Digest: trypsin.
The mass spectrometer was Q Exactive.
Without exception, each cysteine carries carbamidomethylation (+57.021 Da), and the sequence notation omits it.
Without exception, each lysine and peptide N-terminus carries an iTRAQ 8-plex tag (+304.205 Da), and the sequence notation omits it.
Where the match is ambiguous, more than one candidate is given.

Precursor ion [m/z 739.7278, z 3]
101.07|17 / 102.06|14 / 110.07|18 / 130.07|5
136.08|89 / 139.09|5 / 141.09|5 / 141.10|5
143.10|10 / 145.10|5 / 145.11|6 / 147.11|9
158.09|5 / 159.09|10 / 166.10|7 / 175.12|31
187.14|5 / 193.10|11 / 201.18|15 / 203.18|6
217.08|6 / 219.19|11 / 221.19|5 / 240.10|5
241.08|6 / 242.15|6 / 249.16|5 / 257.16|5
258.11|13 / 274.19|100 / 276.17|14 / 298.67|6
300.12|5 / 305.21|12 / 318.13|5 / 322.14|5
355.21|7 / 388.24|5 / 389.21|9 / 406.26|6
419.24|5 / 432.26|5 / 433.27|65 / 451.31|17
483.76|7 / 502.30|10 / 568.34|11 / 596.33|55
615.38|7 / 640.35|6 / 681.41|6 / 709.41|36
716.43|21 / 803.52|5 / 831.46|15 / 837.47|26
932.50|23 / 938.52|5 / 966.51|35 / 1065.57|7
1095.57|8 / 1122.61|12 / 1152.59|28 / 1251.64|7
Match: QYLQEVGYTDTILDVR
Confidence: 0.99
Elemental formula: C92[13C]7H157N24[15N]O32 | Calculated mass: 2216.1632 Da | Precursor error: -0.7 ppm | Observed mass: 2216.162 Da | Stretches of unproven order: none
Assigned peaks:
175.12: y1
274.19: y2
389.21: y3
502.30: y4
615.38: y5
716.43: y6
831.46: y7
932.50: y8
1095.57: y9
1152.59: y10
1251.64: y11
433.27: b1
596.33: b2
709.41: b3
837.47: b4
966.51: b5
1065.57: b6
1122.61: b7
158.09: y1-NH3
257.16: y2-NH3
568.34: a2
681.41: a3
938.52: a5
217.08: int TD
240.10: int QE-H2O
242.15: int LQ
258.11: int QE
300.12: int TDT-H2O
318.13: int TDT
322.14: int GYT
101.07: Q immonium
102.06: E immonium
136.08: Y immonium
305.21: intact tag